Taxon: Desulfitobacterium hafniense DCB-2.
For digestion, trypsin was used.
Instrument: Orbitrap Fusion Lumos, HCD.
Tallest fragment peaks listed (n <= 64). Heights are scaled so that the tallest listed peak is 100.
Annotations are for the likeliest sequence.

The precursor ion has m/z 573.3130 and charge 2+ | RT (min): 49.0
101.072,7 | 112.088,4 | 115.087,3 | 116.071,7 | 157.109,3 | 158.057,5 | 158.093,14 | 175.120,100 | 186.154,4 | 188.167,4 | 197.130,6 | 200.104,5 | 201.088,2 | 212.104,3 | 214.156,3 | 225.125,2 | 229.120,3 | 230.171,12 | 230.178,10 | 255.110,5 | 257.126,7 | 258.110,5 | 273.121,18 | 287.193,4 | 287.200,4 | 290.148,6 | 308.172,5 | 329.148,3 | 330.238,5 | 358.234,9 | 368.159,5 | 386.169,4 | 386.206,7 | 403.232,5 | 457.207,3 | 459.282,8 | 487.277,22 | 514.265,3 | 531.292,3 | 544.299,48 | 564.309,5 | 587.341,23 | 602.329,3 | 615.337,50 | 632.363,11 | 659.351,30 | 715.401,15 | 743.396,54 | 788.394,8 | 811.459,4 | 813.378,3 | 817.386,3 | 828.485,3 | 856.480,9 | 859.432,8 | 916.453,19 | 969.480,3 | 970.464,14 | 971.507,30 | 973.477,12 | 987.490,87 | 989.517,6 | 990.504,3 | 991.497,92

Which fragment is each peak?
101.072 imm. Q, 112.088 imm. R-NH3, 157.109 y(1)-H2O, 158.093 y(1)-NH3, 175.120 y(1), 200.104 internal AQ, 201.088 internal AE, 229.120 internal LD, 230.171 whole tag, 257.126 internal GAQ, 258.110 internal AEG, 273.121 y(2)-NH3, 287.193 b(1), 290.148 y(2), 329.148 internal AEGA, 330.238 a(2), 358.234 b(2), 386.169 internal EGAQ, 386.206 y(3)-NH3, 403.232 y(3), 459.282 a(3), 487.277 b(3), 514.265 y(4)-NH3, 531.292 y(4), 544.299 b(4), 564.309 parent-H2O++, 587.341 a(5), 602.329 y(5), 615.337 b(5), 659.351 y(6), 715.401 a(6), 743.396 b(6), 788.394 y(7), 828.485 a(7), 856.480 b(7), 859.432 y(8), 971.507 b(8)

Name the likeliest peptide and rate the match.
[+229.1629]-GAEGAQLDR (almost certain, 99%)

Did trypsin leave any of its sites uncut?
None.

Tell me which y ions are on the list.
y1, y2, y3, y4, y5, y6, y7 and y8.

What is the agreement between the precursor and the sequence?
Error +6.5 ppm vs. calculated m/z 573.3092.